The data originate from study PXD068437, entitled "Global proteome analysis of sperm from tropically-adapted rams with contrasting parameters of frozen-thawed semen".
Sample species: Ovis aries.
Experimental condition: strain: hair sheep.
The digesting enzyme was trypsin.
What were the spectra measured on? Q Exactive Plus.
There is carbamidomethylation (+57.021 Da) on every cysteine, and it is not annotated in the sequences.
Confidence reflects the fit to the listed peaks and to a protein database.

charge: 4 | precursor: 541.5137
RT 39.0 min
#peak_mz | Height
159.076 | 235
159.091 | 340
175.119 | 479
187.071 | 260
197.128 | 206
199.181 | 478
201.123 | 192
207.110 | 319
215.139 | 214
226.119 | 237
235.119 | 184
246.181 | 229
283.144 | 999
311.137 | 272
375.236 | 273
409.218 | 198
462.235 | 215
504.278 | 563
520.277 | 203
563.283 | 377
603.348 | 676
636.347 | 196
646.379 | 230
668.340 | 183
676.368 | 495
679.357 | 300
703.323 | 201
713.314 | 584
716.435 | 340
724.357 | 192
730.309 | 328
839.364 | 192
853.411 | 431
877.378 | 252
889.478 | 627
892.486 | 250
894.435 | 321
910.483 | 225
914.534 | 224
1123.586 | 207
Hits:
1. YFAGEHTAYPHGWVETAVK (fairly high, 90%)
PTMs: none | Calculated mass: 2162.0221 Da | Intensity explained: 28% | Bond coverage: 7 of 18 | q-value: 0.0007 | Order taken from the database: Y1-F2, A3-T7, P10-H11, G12-W13, V14-A17, V18-K19
Peak assignments:
246.181	y2 +VK
646.379	y6
889.478	y8 +GW
1123.586	y10 +PH
679.357	y12++ +AY
311.137	b2 +YF
877.378	b8
201.123	y4-NH3++
283.144	a2
159.091	immonium W